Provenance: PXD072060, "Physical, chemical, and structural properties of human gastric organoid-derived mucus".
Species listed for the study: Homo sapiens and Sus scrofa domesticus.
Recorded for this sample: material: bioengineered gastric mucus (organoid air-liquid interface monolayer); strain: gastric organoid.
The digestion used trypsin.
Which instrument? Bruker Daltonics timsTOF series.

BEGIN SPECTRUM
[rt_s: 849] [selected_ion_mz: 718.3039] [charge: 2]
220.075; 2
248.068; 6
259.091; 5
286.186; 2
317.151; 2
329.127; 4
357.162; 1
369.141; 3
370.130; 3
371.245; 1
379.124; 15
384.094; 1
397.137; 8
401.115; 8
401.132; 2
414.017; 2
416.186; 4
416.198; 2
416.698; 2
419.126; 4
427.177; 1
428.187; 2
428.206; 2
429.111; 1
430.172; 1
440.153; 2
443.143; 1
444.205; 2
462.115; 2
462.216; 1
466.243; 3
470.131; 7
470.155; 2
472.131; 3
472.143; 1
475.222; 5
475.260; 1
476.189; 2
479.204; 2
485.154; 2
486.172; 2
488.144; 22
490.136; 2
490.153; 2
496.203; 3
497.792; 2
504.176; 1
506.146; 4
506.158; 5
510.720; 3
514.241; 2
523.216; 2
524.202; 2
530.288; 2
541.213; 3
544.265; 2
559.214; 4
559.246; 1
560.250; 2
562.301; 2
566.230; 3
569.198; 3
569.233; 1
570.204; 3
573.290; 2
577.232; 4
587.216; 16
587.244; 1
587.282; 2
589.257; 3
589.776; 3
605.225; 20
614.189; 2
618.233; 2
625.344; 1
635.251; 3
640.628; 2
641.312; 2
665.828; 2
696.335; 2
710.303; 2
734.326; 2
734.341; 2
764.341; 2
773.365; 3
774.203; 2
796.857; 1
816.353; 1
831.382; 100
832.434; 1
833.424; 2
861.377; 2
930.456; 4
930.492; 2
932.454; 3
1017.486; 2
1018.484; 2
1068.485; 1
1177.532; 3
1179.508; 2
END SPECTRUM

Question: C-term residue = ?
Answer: Residue: arginine (R).

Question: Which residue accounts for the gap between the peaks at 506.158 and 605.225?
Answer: Gap: 99.067 | Match: valine (V) | Residue mass: 99.068

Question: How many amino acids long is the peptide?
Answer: Peptide length = 12 residues.

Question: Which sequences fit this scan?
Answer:
* EEC(cam)SVPVC(cam)GQDR (0.99)

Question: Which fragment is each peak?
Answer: 475.22 y4 | 635.25 y5 | 734.33 y6 | 831.38 y7 | 416.20 y7++ | 930.46 y8 | 1017.49 y9 | 1177.53 y10 | 589.26 y10++ | 259.09 b2 | 419.13 b3 | 506.16 b4 | 605.23 b5 | 618.23 y5-NH3 | 401.12 b3-H2O | 488.14 b4-H2O | 587.22 b5-H2O | 577.23 a5 | 357.16 int. PVC(cam) | 416.70 y7++ isotope | 1018.48 y9 isotope

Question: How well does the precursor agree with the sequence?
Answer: The mass error is +4.5 ppm, as the calculated m/z is 718.3007.

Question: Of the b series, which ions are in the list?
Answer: b2, b3, b4 and b5.

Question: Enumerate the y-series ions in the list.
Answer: y4, y5, y6, y7, y8, y9 and y10.